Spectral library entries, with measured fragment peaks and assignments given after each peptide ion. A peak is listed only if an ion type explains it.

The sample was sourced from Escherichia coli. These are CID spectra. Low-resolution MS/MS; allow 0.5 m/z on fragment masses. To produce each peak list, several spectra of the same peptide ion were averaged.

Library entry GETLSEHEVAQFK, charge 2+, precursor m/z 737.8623
[429.90,1081](y7²⁺)  [493.30,3667](y4)  [494.40,1112](y4 isotope)  [537.80,3298](y9²⁺)  [592.20,3230](y5)  [594.40,3289](y10²⁺)
[645.00,8667](y11²⁺)  [754.40,1000](b7)  [858.40,9219](y7)  [859.40,3721](y7 isotope)  [883.30,3240](b8)  [884.40,1450](b8 isotope)
[969.40,929](y8-H2O)  [982.40,3882](b9)  [983.40,1448](b9 isotope)  [987.40,3118](y8)  [988.50,1503](y8 isotope)  [1053.40,3171](b10)
[1054.40,1098](b10 isotope)  [1056.40,871](y9-H2O)  [1074.50,10000](y9)  [1075.50,4395](y9 isotope)  [1181.40,3145](b11)  [1182.40,1913](b11 isotope)
[1187.60,1039](y10)  [1328.50,1848](b12)  [1329.60,1421](b12 isotope)
Posterior probability: 0.99